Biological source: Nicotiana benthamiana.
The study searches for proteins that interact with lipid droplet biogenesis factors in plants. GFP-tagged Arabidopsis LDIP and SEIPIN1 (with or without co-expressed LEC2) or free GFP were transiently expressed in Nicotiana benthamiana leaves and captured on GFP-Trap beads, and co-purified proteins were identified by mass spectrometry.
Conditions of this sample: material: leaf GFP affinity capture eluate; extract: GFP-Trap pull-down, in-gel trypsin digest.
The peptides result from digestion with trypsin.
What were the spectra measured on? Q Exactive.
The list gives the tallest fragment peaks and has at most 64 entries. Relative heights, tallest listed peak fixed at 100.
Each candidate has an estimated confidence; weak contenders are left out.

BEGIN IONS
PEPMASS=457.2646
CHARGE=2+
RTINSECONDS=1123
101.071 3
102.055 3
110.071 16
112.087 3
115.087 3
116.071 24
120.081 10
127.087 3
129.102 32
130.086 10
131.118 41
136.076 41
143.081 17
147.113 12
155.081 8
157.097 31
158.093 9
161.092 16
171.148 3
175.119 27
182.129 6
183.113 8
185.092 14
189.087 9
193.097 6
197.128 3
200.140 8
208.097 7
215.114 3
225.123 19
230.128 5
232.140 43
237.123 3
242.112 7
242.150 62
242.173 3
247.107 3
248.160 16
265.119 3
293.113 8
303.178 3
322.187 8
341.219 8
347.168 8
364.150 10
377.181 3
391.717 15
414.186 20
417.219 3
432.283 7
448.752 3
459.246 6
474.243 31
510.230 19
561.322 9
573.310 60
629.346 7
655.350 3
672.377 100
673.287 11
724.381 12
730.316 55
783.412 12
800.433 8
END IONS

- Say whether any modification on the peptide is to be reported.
  The answer is no.

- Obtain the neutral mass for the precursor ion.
  Neutral mass = 2 × (m/z − 1.00728) = 912.515 Da.

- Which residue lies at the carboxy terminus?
  R, that is, arginine.

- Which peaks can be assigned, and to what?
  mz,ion
175.119,y1
232.140,y2
303.178,y3
417.219,y4
474.243,y5
573.310,y6
672.377,y7
800.433,y8
242.150,b2
341.219,b3
158.093,y1-17
215.114,y2-17
655.350,y7-17
783.412,y8-17
225.123,b2-17
448.752,prec-17^2
129.102,internal VG-28
157.097,internal VG
101.071,imm Q
112.087,imm R-17

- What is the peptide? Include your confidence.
  IQVVGNAGR
Posterior probability: 99%
Apparently also in the isolation window: SPGYYDGR (2+, m/z 457.70): b2 185.092, b3 242.112, y3 347.168, y4 510.230, y6 730.316